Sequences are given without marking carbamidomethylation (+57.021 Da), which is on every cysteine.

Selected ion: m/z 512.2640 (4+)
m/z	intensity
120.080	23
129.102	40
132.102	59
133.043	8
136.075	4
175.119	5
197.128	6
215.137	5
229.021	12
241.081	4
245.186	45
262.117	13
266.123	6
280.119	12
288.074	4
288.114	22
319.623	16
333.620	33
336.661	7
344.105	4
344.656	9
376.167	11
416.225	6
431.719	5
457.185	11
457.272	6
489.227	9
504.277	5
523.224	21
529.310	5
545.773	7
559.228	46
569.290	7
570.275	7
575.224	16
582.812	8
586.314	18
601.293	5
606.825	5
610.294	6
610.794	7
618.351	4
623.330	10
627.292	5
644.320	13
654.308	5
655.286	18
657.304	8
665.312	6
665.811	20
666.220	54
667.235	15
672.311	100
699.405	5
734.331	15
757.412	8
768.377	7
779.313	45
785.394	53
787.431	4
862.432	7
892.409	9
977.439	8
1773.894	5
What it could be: {"KSIQEIQELDKDDESLR": "90%"}
Explained intensity: 15%
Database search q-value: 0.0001
Protein: Rho GDP-dissociation inhibitor 1 (ARHGDIA, P52565)
Residues: 33-49
Taxon: Homo sapiens
Neutral mass: 2045.027 Da
Residues whose order the peaks leave open: K1-Q4, E14-L16
Fragment assignments: 665.811 y11-NH3(2+), 586.314 b5, 734.331 y6, 489.227 y8(2+), 977.439 y8, 610.794 y10(2+)+i, 569.290 b5-NH3, 545.773 y9(2+), 862.432 y7, 610.294 y10(2+), 665.312 y11-H2O(2+), 457.272 b4, 699.405 b6, 504.277 y4, 175.119 y1, 601.293 y5-H2O, 431.719 y7(2+)

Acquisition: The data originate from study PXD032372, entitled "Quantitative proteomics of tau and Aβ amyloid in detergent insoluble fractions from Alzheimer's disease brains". The specimen is from Homo sapiens. Experimental condition: material: frontal cortex; clinical group: Alzheimer's disease. Cleaved with Lys-N. Setup: Orbitrap Eclipse, HCD.